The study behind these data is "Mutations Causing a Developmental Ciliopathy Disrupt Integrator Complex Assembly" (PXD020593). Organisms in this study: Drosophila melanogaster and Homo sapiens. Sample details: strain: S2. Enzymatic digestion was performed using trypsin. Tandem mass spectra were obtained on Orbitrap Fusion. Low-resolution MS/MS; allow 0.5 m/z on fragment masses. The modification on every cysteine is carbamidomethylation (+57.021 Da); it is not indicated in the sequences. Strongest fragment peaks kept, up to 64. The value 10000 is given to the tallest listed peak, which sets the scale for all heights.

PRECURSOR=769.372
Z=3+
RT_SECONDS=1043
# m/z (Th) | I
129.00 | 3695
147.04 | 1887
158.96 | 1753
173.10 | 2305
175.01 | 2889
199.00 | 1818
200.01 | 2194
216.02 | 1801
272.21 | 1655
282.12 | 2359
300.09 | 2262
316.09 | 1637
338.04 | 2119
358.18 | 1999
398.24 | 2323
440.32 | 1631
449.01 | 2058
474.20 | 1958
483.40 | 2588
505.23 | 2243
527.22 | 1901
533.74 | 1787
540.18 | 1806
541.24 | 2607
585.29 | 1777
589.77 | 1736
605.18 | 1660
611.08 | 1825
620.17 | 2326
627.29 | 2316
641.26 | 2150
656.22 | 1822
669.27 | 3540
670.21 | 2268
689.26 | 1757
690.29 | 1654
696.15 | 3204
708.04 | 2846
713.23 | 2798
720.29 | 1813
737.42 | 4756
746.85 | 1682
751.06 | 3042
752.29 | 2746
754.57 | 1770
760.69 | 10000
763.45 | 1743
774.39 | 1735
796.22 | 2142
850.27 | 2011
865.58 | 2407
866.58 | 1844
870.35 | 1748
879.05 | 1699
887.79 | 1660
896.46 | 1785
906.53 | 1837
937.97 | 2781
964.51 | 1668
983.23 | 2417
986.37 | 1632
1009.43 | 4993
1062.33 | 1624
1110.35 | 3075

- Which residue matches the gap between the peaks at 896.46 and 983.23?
  Gap of 86.77 observed, consistent with residue mass 87.03 for serine (S).

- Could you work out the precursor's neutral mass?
  Taking the proton mass 1.00728 off the m/z and then multiplying by 3 gives 2305.094 Da.

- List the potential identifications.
  HTDENVVTSIQNSTDLGHPNK - confident, 99%

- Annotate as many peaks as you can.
  129.00 (y1-H2O), 147.04 (y1), 358.18 (y3), 398.24 (b7++ or y11-H2O+++), 696.15 (b6), 713.23 (b13++), 896.46 (b8), 906.53 (b17++), 983.23 (b9)

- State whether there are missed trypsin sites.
  No, none.

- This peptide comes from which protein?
  Eukaryotic translation initiation factor 4E transporter (4E-T, Q8IH18, Drosophila melanogaster), residues 405 to 425; the same sequence is also encoded elsewhere (other genes: 1).

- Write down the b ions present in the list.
  b6, b8, b9, b13 and b17.

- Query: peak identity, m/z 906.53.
  m/z 906.53 = b17++; the first 17 residues (HTDENVVTSIQNSTDLG), charge 2+.